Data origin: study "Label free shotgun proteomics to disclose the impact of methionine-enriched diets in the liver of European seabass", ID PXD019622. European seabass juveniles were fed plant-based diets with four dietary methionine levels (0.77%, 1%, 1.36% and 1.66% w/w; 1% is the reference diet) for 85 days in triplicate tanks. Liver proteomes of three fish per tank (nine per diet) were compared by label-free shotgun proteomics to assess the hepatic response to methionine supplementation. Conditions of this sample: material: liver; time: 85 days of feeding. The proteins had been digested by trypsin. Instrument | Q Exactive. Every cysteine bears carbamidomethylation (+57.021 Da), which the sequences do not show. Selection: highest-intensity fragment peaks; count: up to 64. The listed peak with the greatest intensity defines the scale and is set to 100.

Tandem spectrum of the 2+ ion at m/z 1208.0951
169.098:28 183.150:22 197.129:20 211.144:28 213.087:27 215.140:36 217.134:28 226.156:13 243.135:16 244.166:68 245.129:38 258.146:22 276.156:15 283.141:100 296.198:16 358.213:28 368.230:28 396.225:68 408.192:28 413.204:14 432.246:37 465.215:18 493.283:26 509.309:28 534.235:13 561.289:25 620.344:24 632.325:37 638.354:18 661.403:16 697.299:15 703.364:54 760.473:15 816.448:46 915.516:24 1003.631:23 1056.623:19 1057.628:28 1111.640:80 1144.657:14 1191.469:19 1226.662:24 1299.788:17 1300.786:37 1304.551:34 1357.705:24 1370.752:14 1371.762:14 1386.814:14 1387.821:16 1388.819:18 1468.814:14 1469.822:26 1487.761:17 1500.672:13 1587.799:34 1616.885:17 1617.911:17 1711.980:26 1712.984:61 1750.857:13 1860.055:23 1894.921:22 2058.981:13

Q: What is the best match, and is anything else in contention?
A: IPFYGSYTEMDPVVIAAEGVEK
Probability: 0.99

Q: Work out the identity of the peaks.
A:
ion	m/z
y2	276.16
y4	432.25
y5	561.29
y6	632.33
y7	703.36
y8	816.45
y9	915.52
y11	1111.64
y12	1226.66
y13	1357.71
y15	1587.80
y16	1750.86
y18	1894.92
b2	211.14
b3	358.21
b11	1304.55
b13	1500.67
y2-H2O	258.15
a2	183.15
int(PVV)	296.20
int(PFY)	408.19
int(PFYG)	465.22

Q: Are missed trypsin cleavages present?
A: Zero missed sites.

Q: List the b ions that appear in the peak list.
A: b2, b3, b11 and b13.

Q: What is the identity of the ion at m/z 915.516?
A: m/z 915.516 is labelled y9, which refers to the last 9 residues (VIAAEGVEK), charge 1+.

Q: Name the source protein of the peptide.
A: Signal recognition particle 54 kDa protein (srp54, A0A8C4NPV1), residues 161 to 182.